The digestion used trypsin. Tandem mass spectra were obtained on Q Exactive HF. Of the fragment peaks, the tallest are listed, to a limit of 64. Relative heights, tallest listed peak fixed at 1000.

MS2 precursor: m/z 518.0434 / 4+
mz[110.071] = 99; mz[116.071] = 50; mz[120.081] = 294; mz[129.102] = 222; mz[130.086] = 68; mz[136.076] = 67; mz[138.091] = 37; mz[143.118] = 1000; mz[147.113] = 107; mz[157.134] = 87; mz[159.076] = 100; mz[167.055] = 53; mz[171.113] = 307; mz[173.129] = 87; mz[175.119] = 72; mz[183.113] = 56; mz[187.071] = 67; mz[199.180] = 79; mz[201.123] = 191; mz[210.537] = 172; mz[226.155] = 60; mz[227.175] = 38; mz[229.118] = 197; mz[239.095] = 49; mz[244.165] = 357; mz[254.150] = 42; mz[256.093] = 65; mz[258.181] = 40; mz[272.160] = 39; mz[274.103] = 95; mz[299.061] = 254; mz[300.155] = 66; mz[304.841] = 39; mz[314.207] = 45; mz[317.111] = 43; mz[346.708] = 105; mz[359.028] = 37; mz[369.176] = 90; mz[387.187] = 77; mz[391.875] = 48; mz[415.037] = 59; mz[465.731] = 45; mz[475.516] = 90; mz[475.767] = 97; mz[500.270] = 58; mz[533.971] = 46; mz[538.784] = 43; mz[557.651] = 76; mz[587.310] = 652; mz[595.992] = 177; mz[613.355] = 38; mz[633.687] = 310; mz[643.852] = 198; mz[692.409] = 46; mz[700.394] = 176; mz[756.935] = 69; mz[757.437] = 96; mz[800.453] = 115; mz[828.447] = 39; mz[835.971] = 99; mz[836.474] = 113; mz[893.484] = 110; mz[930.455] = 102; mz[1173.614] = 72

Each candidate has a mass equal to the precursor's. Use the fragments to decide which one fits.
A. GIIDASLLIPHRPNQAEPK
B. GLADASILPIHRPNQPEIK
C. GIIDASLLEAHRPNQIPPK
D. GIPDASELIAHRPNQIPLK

Best fit: A
Ion types: b and y; matched: 18 for A, 3 for B, 13 for C and 3 for D.

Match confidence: very high
Fragment assignments: 147.11 is y1+ | 244.17 is y2+ | 538.78 is y9++ | 1173.61 is y10+ | 587.31 is y10++ | 391.88 is y10+++ | 643.85 is y11++ | 700.39 is y12++ | 756.94 is y13++ | 800.45 is y14++ | 533.97 is y14+++ | 835.97 is y15++ | 557.65 is y15+++ | 893.48 is y16++ | 595.99 is y16+++ | 633.69 is y17+++ | 475.52 is y17++++ | 171.11 is b2+ | 692.41 is b13++ | 129.10 is y1-H2O+ | 130.09 is y1-NH3+ | 226.16 is y2-H2O+ | 143.12 is a2+ | 159.08 is internal AS | 173.13 is internal SL-CO | 183.11 is internal SL-H2O | 187.07 is internal DA | 199.18 is internal II-CO | 201.12 is internal SL | 227.18 is internal II | 229.12 is internal ID | 254.15 is internal ASL-H2O | 256.09 is internal DAS-H2O | 272.16 is internal ASL | 274.10 is internal DAS | 300.16 is internal IDA | 314.21 is internal SLL | 387.19 is internal IDAS | 110.07 is imm H | 475.77 is y17++++ M+1 | 757.44 is y13++ M+1 | 836.47 is y15++ M+1